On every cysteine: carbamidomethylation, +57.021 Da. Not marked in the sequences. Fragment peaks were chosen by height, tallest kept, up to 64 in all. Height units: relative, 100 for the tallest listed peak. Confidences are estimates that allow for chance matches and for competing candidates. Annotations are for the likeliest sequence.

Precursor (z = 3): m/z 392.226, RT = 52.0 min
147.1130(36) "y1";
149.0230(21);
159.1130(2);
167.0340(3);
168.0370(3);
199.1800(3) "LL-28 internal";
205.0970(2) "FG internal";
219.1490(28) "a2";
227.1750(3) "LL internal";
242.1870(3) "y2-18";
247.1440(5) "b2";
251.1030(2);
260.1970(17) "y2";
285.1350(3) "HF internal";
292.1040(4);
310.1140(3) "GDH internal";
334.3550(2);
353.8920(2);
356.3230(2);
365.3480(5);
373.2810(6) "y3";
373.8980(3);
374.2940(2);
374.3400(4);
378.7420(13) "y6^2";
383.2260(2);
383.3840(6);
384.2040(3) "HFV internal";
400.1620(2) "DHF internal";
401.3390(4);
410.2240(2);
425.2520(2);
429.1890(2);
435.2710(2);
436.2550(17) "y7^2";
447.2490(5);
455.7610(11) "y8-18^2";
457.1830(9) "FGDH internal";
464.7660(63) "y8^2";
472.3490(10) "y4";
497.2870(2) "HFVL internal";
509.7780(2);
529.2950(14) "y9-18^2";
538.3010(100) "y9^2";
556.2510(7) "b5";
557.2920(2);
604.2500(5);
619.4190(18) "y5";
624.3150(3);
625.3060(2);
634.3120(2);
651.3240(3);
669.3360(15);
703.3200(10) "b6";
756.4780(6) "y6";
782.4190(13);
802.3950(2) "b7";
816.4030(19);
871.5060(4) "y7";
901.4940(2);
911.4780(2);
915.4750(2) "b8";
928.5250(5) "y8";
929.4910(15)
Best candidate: VFGDHFVLLK - high
Chemical formula: C58H87N13O13
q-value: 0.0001
Residues the ladder does not order: none

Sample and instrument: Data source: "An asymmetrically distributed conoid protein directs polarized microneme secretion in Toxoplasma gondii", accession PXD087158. The sample was sourced from Toxoplasma gondii ME49. Experimental condition: extract: streptavidin enrichment of biotinylated proteins, in-gel tryptic digest. Peptides were generated by digestion with trypsin.